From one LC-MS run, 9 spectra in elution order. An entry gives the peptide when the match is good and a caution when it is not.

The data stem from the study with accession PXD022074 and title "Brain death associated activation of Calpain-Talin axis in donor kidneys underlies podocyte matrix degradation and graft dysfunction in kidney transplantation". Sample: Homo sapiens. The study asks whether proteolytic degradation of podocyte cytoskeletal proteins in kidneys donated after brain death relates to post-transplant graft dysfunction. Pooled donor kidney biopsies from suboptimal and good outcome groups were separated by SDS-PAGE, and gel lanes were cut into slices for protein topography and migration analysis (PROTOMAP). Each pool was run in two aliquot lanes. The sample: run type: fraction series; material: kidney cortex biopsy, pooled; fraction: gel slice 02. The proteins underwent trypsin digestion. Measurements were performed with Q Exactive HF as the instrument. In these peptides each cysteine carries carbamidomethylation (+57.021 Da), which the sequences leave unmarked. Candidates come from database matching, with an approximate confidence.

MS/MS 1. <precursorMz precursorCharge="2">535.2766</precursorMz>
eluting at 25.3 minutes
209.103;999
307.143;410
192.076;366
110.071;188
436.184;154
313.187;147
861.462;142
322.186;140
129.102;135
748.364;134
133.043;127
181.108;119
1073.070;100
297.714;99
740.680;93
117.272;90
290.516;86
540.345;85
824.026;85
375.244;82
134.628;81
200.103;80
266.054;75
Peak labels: 436.184 = y3 +CEK, 748.364 = y6 +AQL, 209.103 = b2 +AH, 322.186 = b3 +I, 129.102 = y1-H2O, 181.108 = a2, 200.103 = int. AQ, 313.187 = int. IAQ, 110.071 = imm(H), 133.043 = imm(C(cam))
Match: AHIAQLCEK
Confidence: fairly high, 90%
Modified residues: only the fixed ones; Chemical formula: C45H76N14O14S; Mass error: +0.0 ppm; Backbone bonds with an ion: 3 of 8

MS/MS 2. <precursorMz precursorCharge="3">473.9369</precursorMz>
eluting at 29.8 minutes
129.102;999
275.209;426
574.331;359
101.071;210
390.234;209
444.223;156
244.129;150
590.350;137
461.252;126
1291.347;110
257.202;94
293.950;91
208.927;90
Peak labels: 275.209 = y2 +KK, 390.234 = y3 +D, 590.350 = y5 +TV, 461.252 = b4, 574.331 = b5 +L, 129.102 = y1-H2O, 444.223 = b4-NH3, 244.129 = int. DK, 101.071 = imm(Q)
Match: KFQGLQQTVDKK
Confidence: fairly high, 90%
Modified residues: none; Chemical formula: C63H106N18O19; Mass error: +0.5 ppm; Backbone bonds with an ion: 5 of 11; Organism: Homo sapiens

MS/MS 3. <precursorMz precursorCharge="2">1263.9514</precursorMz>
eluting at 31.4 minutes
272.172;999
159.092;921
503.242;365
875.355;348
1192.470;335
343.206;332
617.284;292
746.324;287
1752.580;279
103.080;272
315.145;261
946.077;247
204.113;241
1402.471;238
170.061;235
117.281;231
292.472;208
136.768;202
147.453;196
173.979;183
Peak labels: 272.172 = y2 +PR, 343.206 = y3 +A, 503.242 = y4 +C, 617.284 = y5 +N, 746.324 = y6 +E, 875.355 = y7 +E, 315.145 = b2 +WQ, 159.092 = imm(W)
Match: WQCDGQNDCGDNSDEENCAPR
Confidence: fairly high, 90%
Modified residues: only the fixed ones; Chemical formula: C95H139N33O43S3; Mass error: +0.6 ppm; Backbone bonds with an ion: 7 of 20; Organism: Homo sapiens

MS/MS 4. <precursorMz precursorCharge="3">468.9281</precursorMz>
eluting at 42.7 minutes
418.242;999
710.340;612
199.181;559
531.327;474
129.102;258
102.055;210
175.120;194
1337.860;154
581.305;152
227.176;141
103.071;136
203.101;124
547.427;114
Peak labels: 175.120 = y1 +R, 418.242 = y4 +GSV, 531.327 = y5 +L, 203.101 = b2 +TT, 102.055 = imm(E)
Match: TTVKDLSELGSVR
Confidence: fairly high, 90%
Modified residues: none; Chemical formula: C59H105N17O22; Mass error: +0.3 ppm; Backbone bonds with an ion: 4 of 12; Organism: Homo sapiens

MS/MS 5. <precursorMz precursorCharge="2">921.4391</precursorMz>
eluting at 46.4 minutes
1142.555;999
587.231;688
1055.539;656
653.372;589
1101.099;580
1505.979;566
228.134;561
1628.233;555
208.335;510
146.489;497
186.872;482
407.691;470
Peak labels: 653.372 = y5, 1055.539 = y8 +ECL, 1142.555 = y9 +S, 228.134 = b2 +LN, 587.231 = b5 +DED
Match: LNDEDLSECLHQIQK
Confidence: fairly high, 90%
Modified residues: only the fixed ones; Chemical formula: C76H124N22O29S; Mass error: +0.6 ppm; Backbone bonds with an ion: 5 of 14; Organism: Homo sapiens

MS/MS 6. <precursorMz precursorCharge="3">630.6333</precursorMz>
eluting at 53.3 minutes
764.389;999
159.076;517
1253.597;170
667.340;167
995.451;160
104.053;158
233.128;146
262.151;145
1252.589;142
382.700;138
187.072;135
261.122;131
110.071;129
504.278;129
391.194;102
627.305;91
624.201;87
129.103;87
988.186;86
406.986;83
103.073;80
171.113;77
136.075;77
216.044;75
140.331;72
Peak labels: 262.151 = y2 +SR, 391.194 = y3 +E, 504.278 = y4 +L, 667.340 = y5 +Y, 764.389 = y6 +P, 382.700 = y6^2, 1252.589 = y10, 187.072 = b2 +DA, 995.451 = b9, 159.076 = a2, 233.128 = int. PY-CO, 261.122 = int. PY, 104.053 = imm(M), 110.071 = imm(H), 136.075 = imm(Y), 1253.597 = y10 isotope
Match: DASLNHPPYMPYLESR
Confidence: high, 99%
Modified residues: none; Chemical formula: C84H124N22O26S; Mass error: +0.2 ppm; Backbone bonds with an ion: 8 of 15; Organism: Homo sapiens

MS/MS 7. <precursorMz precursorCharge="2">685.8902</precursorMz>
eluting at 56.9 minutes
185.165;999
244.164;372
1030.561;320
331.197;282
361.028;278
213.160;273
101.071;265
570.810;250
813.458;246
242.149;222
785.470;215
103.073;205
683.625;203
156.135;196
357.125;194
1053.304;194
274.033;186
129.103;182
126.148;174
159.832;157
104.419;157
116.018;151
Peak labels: 244.164 = y2 +PK, 331.197 = y3 +S, 785.470 = y7, 1030.561 = y9 +NM, 213.160 = b2 +VL, 129.103 = y1-H2O, 570.810 = y10-H2O^2, 185.165 = a2, 242.149 = int. LQ, 101.071 = imm(Q)
Match: VLQNMVLELSPK
Confidence: fairly high, 90%
Modified residues: none; Chemical formula: C61H107N15O18S; Mass error: +1.4 ppm; Backbone bonds with an ion: 5 of 11; Organism: Homo sapiens

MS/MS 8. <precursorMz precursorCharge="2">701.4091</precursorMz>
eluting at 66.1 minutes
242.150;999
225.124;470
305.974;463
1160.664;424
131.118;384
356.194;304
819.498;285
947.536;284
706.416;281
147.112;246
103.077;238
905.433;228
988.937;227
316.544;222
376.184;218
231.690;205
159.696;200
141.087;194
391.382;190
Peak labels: 147.112 = y1 +K, 706.416 = y6, 819.498 = y7 +I, 1160.664 = y10 +NVQ, 242.150 = b2 +LQ, 356.194 = b3 +N, 225.124 = b2-NH3, 376.184 = int. LDF
Match: LQNVQIALDFLK
Confidence: fairly high, 90%
Modified residues: none; Chemical formula: C65H108N16O18; Mass error: +0.6 ppm; Backbone bonds with an ion: 5 of 11; Organism: Homo sapiens

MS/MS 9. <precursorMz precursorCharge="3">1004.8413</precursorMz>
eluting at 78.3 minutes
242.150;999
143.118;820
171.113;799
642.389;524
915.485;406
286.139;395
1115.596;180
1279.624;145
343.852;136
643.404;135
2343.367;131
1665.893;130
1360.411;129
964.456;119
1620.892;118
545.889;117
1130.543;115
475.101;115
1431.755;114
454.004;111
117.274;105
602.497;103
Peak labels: 642.389 = y5, 915.485 = y8 +SGE, 1115.596 = y10 +SL, 1130.543 = y19^2, 171.113 = b2 +GI, 242.150 = b3 +A, 143.118 = a2, 286.139 = int. AVD
Match: GIAVDPTVGYLFFSDWESLSGEPKLER
Confidence: low, 60%